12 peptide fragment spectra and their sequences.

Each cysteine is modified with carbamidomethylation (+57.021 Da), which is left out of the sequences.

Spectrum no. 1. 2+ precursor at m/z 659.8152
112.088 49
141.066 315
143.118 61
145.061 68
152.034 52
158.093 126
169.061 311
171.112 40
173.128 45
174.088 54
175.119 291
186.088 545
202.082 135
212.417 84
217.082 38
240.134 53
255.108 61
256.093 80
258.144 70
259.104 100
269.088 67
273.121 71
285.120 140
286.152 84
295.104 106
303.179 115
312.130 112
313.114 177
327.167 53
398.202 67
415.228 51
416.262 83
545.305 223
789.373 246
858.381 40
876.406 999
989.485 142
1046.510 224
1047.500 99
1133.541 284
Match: ANSGLSEDEIQR 0.99
Modified residues: none
Formula: C52H87N17O23
Bond coverage: 9 of 11
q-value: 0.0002
Species: Cupriavidus necator
Neutral mass: 1317.616 Da
Peak labels:
m/z 175.12: y(1)
m/z 303.18: y(2)
m/z 416.26: y(3)
m/z 545.31: y(4)
m/z 789.37: y(6)
m/z 876.41: y(7)
m/z 989.49: y(8)
m/z 1046.51: y(9)
m/z 1133.54: y(10)
m/z 186.09: b(2)
m/z 273.12: b(3)
m/z 286.15: y(2)-NH3
m/z 169.06: b(2)-NH3
m/z 255.11: b(3)-H2O
m/z 256.09: b(3)-NH3
m/z 312.13: b(4)-H2O
m/z 313.11: b(4)-NH3
m/z 158.09: a(2)
m/z 143.12: int. GL-CO
m/z 145.06: int. SG
m/z 171.11: int. GL
m/z 174.09: int. NS-CO
m/z 202.08: int. NS
m/z 217.08: int. SE
m/z 240.13: int. SGL-H2O
m/z 258.14: int. SGL
m/z 259.10: int. NSG
m/z 112.09: immonium R-NH3

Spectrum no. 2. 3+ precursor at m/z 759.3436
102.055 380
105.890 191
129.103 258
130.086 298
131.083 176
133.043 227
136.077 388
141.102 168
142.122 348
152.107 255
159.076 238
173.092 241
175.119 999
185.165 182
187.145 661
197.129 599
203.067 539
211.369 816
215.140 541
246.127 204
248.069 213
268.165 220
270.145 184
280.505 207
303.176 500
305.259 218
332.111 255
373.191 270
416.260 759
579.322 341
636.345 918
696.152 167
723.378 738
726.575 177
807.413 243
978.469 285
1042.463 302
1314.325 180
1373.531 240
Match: LTASASCLVSDEGDM(ox)SGYLQR 0.90
Modified residues: oxidation on M15
Formula: C92H150N26O37S2
Bond coverage: 8 of 20
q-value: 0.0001
Species: Cupriavidus necator
Neutral mass: 2275.009 Da
Peak labels:
m/z 175.12: y(1)
m/z 303.18: y(2)
m/z 416.26: y(3)
m/z 579.32: y(4)
m/z 636.35: y(5)
m/z 723.38: y(6)
m/z 1042.46: y(9)
m/z 215.14: b(2)
m/z 978.47: y(9)-CH4SO
m/z 197.13: b(2)-H2O
m/z 268.17: b(3)-H2O
m/z 187.15: a(2)
m/z 131.08: int. AS-CO
m/z 159.08: int. AS
m/z 173.09: int. TA
m/z 203.07: int. SD
m/z 248.07: int. SC
m/z 332.11: int. SDE
m/z 373.19: int. CLV
m/z 102.06: immonium E
m/z 133.04: immonium C(cam)
m/z 136.08: immonium Y

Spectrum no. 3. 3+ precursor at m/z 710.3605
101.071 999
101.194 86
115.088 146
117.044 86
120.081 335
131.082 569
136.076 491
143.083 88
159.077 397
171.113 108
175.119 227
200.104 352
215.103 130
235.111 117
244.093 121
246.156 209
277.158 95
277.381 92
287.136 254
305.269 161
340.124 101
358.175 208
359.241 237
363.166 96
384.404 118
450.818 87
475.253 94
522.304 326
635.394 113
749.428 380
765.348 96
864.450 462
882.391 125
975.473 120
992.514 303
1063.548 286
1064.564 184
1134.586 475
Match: SAQAYFDVLAAQDNLYLAR 0.99
Modified residues: none
Formula: C96H145N25O30
Bond coverage: 14 of 18
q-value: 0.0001
Species: Cupriavidus necator
Neutral mass: 2128.060 Da
Peak labels:
m/z 175.12: y(1)
m/z 246.16: y(2)
m/z 359.24: y(3)
m/z 522.30: y(4)
m/z 635.39: y(5)
m/z 749.43: y(6)
m/z 864.45: y(7)
m/z 992.51: y(8)
m/z 1063.55: y(9)
m/z 1134.59: y(10)
m/z 159.08: b(2)
m/z 287.14: b(3)
m/z 358.18: b(4)
m/z 882.39: b(8)
m/z 975.47: y(8)-NH3
m/z 131.08: a(2)
m/z 115.09: int. AA-CO
m/z 143.08: int. AA
m/z 200.10: int. AQ
m/z 215.10: int. DV
m/z 244.09: int. QD
m/z 363.17: int. QAY
m/z 475.25: int. FDVL
m/z 101.07: immonium Q
m/z 120.08: immonium F
m/z 136.08: immonium Y

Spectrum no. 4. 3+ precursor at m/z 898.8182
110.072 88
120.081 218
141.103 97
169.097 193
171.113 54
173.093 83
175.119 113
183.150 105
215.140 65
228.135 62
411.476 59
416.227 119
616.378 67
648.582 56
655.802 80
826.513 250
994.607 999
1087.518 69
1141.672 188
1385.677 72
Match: IGGGM(ox)TAVSHVQNTALFPAPIGAVTLR 0.90
Modified residues: oxidation on M5
Formula: C119H196N34O35S
Bond coverage: 7 of 26
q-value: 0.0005
Species: Cupriavidus necator
Neutral mass: 2693.433 Da
Peak labels:
m/z 175.12: y(1)
m/z 616.38: y(6)
m/z 826.51: y(8)
m/z 994.61: y(10)
m/z 1141.67: y(11)
m/z 171.11: b(2)
m/z 228.14: b(3)
m/z 141.10: int. PA-CO
m/z 169.10: int. PA
m/z 173.09: int. TA
m/z 215.14: int. TL
m/z 110.07: immonium H
m/z 120.08: immonium F

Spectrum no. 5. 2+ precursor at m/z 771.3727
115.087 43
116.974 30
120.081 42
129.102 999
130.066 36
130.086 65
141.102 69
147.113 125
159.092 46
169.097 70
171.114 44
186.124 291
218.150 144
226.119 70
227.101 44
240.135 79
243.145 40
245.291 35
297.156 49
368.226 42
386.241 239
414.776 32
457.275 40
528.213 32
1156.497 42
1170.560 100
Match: EGGKPEWDWAPAAK 0.90
Modified residues: none
Formula: C71H100N18O21
Bond coverage: 5 of 13
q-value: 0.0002
Species: Cupriavidus necator
Neutral mass: 1540.731 Da
Peak labels:
m/z 147.11: y(1)
m/z 218.15: y(2)
m/z 386.24: y(4)
m/z 457.28: y(5)
m/z 1170.56: y(10)
m/z 1156.50: b(10)
m/z 129.10: y(1)-H2O
m/z 130.09: y(1)-NH3
m/z 240.14: int. APA
m/z 243.15: int. GGK
m/z 528.21: int. PEWD
m/z 159.09: immonium W

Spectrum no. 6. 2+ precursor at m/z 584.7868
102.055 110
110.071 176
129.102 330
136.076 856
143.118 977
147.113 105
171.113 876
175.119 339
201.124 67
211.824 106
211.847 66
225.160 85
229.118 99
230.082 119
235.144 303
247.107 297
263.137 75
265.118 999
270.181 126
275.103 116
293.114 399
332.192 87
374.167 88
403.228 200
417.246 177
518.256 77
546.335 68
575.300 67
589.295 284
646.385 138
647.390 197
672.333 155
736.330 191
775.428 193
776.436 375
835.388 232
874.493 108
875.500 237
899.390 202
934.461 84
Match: AVVYM(ox)ADAGGAK 0.99
Modified residues: oxidation on M5
Formula: C50H81N13O17S
Bond coverage: 8 of 11
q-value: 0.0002
Species: Cupriavidus necator
Neutral mass: 1167.559 Da
Peak labels:
m/z 147.11: y(1)
m/z 332.19: y(4)
m/z 403.23: y(5)
m/z 518.26: y(6)
m/z 589.30: y(7)
m/z 736.33: y(8)
m/z 899.39: y(9)
m/z 171.11: b(2)
m/z 270.18: b(3)
m/z 129.10: y(1)-H2O
m/z 201.12: y(2)-NH3
m/z 672.33: y(8)-CH4SO
m/z 835.39: y(9)-CH4SO
m/z 934.46: y(10)-CH4SO
m/z 143.12: a(2)
m/z 235.14: int. VY-CO
m/z 263.14: int. VY
m/z 136.08: immonium Y

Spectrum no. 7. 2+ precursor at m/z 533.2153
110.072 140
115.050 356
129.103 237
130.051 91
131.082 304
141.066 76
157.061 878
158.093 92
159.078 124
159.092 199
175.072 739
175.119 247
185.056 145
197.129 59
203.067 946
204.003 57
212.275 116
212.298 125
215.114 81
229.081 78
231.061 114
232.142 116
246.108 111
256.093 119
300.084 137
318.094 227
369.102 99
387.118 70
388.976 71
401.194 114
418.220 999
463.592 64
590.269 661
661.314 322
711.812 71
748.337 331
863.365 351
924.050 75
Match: SDDSAGDWGR 0.99
Modified residues: none
Formula: C42H60N14O19
Bond coverage: 6 of 9
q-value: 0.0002
Species: Cupriavidus necator
Neutral mass: 1064.416 Da
Peak labels:
m/z 175.12: y(1)
m/z 232.14: y(2)
m/z 418.22: y(3)
m/z 590.27: y(5)
m/z 748.34: y(7)
m/z 863.37: y(8)
m/z 203.07: b(2)
m/z 318.09: b(3)
m/z 158.09: y(1)-NH3
m/z 215.11: y(2)-NH3
m/z 401.19: y(3)-NH3
m/z 185.06: b(2)-H2O
m/z 300.08: b(3)-H2O
m/z 387.12: b(4)-H2O
m/z 175.07: a(2)
m/z 131.08: int. SA-CO
m/z 141.07: int. SA-H2O
m/z 159.08: int. SA
m/z 231.06: int. DD
m/z 159.09: immonium W

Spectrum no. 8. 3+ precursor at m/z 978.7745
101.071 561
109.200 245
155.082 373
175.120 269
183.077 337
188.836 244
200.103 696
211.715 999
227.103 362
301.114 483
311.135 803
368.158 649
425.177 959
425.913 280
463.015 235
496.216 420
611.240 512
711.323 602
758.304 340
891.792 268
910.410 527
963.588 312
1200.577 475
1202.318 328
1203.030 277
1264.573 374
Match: (pyro)-QAQGGADFAQLAQANSEGPEAAQGGAM(ox)GFR 0.90
Modified residues: cyclisation to pyroglutamate on the N-terminus and oxidation on M27
Formula: C122H184N38O45S
Bond coverage: 11 of 29
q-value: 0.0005
Species: Cupriavidus necator
Neutral mass: 2933.302 Da
Peak labels:
m/z 175.12: y(1)
m/z 711.32: y(7)
m/z 910.41: y(9)
m/z 1264.57: y(13)
m/z 183.08: b(2)
m/z 311.14: b(3)
m/z 368.16: b(4)
m/z 425.18: b(5)
m/z 496.22: b(6)
m/z 611.24: b(7)
m/z 758.30: b(8)
m/z 1200.58: y(13)-CH4SO
m/z 155.08: a(2)
m/z 200.10: int. AQ
m/z 227.10: int. PE
m/z 301.11: int. GGAD
m/z 101.07: immonium Q

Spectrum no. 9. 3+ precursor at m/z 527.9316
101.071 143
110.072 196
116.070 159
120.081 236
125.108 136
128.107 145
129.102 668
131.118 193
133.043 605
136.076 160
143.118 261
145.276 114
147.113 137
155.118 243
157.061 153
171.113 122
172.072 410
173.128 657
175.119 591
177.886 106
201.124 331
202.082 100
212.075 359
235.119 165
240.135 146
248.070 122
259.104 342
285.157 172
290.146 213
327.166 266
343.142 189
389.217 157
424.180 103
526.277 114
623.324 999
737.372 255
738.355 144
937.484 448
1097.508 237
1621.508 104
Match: LSNGLCSLNPHVDR 0.99
Modified residues: only the fixed ones
Formula: C65H108N22O22S
Bond coverage: 9 of 13
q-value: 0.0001
Neutral mass: 1580.773 Da
Peak labels:
m/z 175.12: y(1)
m/z 290.15: y(2)
m/z 389.22: y(3)
m/z 526.28: y(4)
m/z 623.32: y(5)
m/z 737.37: y(6)
m/z 937.48: y(8)
m/z 1097.51: y(9)
m/z 201.12: b(2)
m/z 173.13: a(2)
m/z 143.12: int. GL-CO
m/z 171.11: int. GL
m/z 172.07: int. NG
m/z 202.08: int. SN
m/z 235.12: int. PH
m/z 248.07: int. CS
m/z 259.10: int. SNG
m/z 285.16: int. NGL
m/z 110.07: immonium H
m/z 133.04: immonium C(cam)

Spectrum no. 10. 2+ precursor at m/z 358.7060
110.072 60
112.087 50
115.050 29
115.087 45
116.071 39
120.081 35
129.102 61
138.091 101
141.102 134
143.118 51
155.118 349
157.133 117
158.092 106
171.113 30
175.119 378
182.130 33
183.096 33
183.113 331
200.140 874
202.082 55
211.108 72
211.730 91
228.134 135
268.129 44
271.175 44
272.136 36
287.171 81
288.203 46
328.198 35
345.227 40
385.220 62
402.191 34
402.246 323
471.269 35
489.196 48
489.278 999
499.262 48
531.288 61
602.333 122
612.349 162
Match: NLSGGIR 0.99
Modified residues: none
Formula: C29H53N11O10
Bond coverage: 5 of 6
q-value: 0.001
Species: Cupriavidus necator
Neutral mass: 715.397 Da
Peak labels:
m/z 175.12: y(1)
m/z 288.20: y(2)
m/z 345.23: y(3)
m/z 402.25: y(4)
m/z 489.28: y(5)
m/z 228.13: b(2)
m/z 158.09: y(1)-NH3
m/z 271.18: y(2)-NH3
m/z 328.20: y(3)-NH3
m/z 385.22: y(4)-NH3
m/z 471.27: y(5)-H2O
m/z 211.11: b(2)-NH3
m/z 200.14: a(2)
m/z 287.17: a(3)
m/z 115.05: int. GG
m/z 143.12: int. GI-CO
m/z 171.11: int. GI
m/z 202.08: int. SGG
m/z 112.09: immonium R-NH3

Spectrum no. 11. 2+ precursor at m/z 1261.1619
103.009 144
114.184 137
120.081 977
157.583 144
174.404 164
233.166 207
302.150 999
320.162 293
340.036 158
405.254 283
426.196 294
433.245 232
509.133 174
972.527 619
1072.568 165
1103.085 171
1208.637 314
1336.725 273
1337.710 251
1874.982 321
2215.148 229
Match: ATFIVDPDNVIQHVSVNNLNVGR 0.90
Modified residues: none
Formula: C110H177N33O35
Bond coverage: 6 of 22
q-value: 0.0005
Species: Cupriavidus necator
Neutral mass: 2520.309 Da
Peak labels:
m/z 972.53: y(9)
m/z 1208.64: y(11)
m/z 1336.73: y(12)
m/z 1874.98: y(17)
m/z 320.16: b(3)
m/z 433.25: b(4)
m/z 302.15: b(3)-H2O
m/z 405.25: a(4)
m/z 426.20: int. PDNV
m/z 120.08: immonium F

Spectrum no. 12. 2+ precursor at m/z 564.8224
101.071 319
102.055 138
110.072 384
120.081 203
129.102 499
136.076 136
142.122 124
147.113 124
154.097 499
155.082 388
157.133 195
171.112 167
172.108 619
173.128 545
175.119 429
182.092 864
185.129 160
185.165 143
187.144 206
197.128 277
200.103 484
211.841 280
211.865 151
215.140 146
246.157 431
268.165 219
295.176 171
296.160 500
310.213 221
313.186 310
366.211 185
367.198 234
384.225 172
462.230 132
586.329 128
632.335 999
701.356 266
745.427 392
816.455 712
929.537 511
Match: QAIAIGLSEAR 0.99
Modified residues: none
Formula: C48H85N15O16
Bond coverage: 7 of 10
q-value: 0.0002
Neutral mass: 1127.630 Da
Peak labels:
m/z 175.12: y(1)
m/z 246.16: y(2)
m/z 462.23: y(4)
m/z 632.34: y(6)
m/z 745.43: y(7)
m/z 816.46: y(8)
m/z 929.54: y(9)
m/z 200.10: b(2)
m/z 313.19: b(3)
m/z 384.23: b(4)
m/z 182.09: b(2)-H2O
m/z 295.18: b(3)-H2O
m/z 296.16: b(3)-NH3
m/z 366.21: b(4)-H2O
m/z 367.20: b(4)-NH3
m/z 101.07: a(1)
m/z 172.11: a(2)
m/z 157.13: int. AI-CO
m/z 171.11: int. IG
m/z 185.13: int. AI
m/z 102.06: immonium E

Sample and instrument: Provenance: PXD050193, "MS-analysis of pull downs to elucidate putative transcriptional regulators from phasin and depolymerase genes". Species sampled: Cupriavidus necator H16. Enzymatic digestion was performed using trypsin. MS/MS acquired on Q Exactive HF. The peak lists were processed by MaxQuant, which moves fragments of known charge to their 1+ m/z.